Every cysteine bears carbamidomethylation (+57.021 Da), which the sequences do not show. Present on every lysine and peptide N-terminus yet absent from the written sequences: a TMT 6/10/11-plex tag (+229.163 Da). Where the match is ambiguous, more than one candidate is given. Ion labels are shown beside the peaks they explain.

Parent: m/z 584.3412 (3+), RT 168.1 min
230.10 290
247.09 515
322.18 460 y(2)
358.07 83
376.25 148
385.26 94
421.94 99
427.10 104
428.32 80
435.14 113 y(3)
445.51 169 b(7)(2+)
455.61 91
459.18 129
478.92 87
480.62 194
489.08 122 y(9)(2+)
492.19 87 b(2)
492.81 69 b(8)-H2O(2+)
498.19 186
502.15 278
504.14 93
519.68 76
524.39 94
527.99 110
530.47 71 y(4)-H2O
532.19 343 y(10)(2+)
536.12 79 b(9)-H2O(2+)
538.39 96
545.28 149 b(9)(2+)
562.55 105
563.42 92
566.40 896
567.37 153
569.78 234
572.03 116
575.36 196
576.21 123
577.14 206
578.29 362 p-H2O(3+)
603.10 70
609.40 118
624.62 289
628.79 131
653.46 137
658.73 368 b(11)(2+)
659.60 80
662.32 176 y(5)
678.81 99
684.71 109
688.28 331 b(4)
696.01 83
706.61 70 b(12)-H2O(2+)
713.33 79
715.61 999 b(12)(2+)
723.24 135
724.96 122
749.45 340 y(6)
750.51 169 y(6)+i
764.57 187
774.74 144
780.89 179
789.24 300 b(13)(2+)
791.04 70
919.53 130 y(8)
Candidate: VYPVSGGLSNLLFR (0.99)
Modified residues: only the fixed ones | Theoretical neutral mass: 1749.9980 Da | Mass error: +2.1 ppm | Backbone bonds with an ion: 10 of 13 | From protein: Choline/ethanolamine kinase (CHKB, Q9Y259)

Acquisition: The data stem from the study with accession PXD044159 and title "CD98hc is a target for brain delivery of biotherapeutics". organism=Homo sapiens. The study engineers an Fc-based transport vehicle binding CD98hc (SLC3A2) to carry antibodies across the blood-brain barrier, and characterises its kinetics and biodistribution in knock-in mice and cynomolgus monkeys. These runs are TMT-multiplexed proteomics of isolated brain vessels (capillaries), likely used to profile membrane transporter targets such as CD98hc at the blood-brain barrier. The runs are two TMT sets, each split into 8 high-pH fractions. Peptides were produced with trypsin as the protease. Instrument = Orbitrap Fusion; fragmentation = CID. MS2 resolution: low (0.5 m/z tolerance).